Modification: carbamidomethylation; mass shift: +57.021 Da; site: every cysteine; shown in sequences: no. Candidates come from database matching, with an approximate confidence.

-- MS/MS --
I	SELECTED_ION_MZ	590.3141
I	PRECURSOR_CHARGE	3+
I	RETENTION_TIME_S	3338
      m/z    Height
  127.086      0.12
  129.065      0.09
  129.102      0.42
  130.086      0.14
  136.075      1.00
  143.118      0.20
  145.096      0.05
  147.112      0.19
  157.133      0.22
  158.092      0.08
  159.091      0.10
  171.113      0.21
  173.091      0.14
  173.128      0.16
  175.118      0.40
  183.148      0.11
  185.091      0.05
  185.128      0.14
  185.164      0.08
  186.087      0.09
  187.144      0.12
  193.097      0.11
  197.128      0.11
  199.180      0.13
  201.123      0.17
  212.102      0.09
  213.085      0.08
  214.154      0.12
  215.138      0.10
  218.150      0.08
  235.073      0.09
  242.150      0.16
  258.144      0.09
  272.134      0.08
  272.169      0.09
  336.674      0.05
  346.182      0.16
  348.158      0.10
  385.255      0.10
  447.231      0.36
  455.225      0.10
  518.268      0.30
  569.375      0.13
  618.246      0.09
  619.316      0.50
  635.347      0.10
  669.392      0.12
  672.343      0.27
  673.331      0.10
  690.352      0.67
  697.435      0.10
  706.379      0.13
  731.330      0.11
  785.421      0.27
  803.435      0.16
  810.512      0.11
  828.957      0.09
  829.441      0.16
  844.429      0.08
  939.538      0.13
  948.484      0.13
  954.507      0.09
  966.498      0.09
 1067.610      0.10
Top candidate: ISM[+31.9898]LAVVGYIATATGNR (moderate)
Fragment assignments: 136.08 imm(Y); 143.12 internal AV-CO; 145.10 internal AT-CO; 157.13 internal LA-CO; 158.09 y1-NH3; 171.11 internal AV; 173.09 internal AT; 173.13 a2; 175.12 y1; 185.13 internal LA; 201.12 b2; 272.13 y2-NH3; 336.67 y7-H2O^2+; 346.18 y3; 348.16 internal M[+31.9898]LA; 447.23 y4; 518.27 y5; 619.32 y6; 672.34 y7-H2O; 673.33 y7-NH3; 690.35 y7; 785.42 b8-H2O; 803.44 b8; 948.48 b9-H2O; 966.50 b9

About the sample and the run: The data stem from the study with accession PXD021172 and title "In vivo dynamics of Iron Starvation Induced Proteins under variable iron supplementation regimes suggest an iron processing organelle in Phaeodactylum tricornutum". Taxon: Phaeodactylum tricornutum. Proteolysis was carried out with trypsin. Which instrument? Q Exactive Plus.